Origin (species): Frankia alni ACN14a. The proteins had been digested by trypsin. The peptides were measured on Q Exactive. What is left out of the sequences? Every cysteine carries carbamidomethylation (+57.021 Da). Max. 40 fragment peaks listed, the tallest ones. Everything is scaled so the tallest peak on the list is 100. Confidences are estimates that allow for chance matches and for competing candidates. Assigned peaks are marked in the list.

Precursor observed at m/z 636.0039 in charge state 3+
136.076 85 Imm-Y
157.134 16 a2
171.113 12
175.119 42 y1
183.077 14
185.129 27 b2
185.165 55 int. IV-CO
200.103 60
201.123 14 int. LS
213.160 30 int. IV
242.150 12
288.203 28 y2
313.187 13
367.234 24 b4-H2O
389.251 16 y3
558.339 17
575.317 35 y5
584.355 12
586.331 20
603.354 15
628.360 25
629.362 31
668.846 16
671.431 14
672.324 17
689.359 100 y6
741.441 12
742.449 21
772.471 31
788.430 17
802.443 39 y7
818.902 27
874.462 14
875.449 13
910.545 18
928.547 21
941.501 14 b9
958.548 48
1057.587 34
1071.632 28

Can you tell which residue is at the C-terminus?
Arginine, written R.

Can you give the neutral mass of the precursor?
1904.990 Da, from (m/z − 1.00728) × 3.

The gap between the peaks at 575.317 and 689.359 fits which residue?
The gap amounts to 114.042; the matching residue is asparagine (N) at residue mass 114.043.

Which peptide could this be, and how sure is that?
LALSIVDNDYINGETIR
ID confidence: almost certain

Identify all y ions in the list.
y1, y2, y3, y5, y6 and y7.